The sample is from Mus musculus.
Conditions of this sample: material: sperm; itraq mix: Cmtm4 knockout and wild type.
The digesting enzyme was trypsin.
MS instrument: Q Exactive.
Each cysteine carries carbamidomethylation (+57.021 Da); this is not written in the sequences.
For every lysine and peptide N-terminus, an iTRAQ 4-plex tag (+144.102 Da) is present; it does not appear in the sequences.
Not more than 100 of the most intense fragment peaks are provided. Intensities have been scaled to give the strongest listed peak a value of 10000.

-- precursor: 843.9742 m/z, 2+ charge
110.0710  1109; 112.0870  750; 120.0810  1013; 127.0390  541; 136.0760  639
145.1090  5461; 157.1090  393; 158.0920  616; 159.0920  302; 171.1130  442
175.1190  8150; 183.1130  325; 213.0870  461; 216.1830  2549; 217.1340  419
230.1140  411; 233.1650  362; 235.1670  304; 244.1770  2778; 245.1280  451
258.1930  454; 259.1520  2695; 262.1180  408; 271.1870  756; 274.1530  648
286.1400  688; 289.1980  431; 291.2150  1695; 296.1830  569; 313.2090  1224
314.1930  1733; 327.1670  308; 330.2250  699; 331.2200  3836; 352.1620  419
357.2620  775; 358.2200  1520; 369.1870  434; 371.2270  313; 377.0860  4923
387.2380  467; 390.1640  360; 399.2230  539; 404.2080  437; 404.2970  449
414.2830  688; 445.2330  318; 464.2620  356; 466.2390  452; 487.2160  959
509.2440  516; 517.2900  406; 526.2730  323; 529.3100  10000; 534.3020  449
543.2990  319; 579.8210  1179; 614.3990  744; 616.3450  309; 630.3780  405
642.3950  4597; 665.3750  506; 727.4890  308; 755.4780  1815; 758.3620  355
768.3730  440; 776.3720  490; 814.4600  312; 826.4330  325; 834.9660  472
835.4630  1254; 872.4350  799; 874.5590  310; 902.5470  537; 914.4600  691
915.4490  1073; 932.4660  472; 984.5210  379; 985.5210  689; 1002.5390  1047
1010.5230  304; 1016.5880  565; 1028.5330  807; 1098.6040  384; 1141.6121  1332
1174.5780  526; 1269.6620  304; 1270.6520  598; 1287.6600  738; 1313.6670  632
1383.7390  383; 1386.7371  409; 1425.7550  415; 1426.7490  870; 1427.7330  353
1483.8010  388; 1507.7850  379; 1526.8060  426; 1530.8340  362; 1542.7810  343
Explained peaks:
- y1 +R, 175.1190
- y2 +R, 331.2200
- y4 +PD, 543.2990
- y7 +FNQ, 932.4660
- y9 2+ +LI, 579.8210
- b1 +V, 244.1770
- b2 +L, 357.2620
- b3 +G, 414.2830
- b4 +D, 529.3100
- b5 +L, 642.3950
- b6 +I, 755.4780
- b7 +F, 902.5470
- b8 +N, 1016.5880
- y1-H2O, 157.1090
- y1-NH3, 158.0920
- y2-H2O, 313.2090
- y2-NH3, 314.1930
- y4-NH3, 526.2730
- y6-NH3, 768.3730
- y7-H2O, 914.4600
- y7-NH3, 915.4490
- y8-NH3, 1028.5330
- y9-NH3, 1141.6121
- y11-NH3, 1313.6670
- y12-H2O, 1425.7550
- y12-NH3, 1426.7490
- a1, 216.1830
- a5, 614.3990
- p-H2O 2+, 834.9660
- p-NH3 2+, 835.4630
- LG internal, 171.1130
- PD internal, 213.0870
- FN internal, 262.1180
- LGD internal, 286.1400
- PDR internal, 369.1870
- LGDL internal, 399.2230
- imm. R-NH3, 112.0870
- imm. F, 120.0810
- intact tag, 145.1090
Ranking: {"VLGDLIFNQPDRR": "very high"}
PTMs: only the fixed ones
Error: +0.2 ppm
Matched intensity: 62%
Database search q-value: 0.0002
Source protein: Dephospho-CoA kinase domain-containing protein (Dcakd, Q8BHC4)
Location: 68-80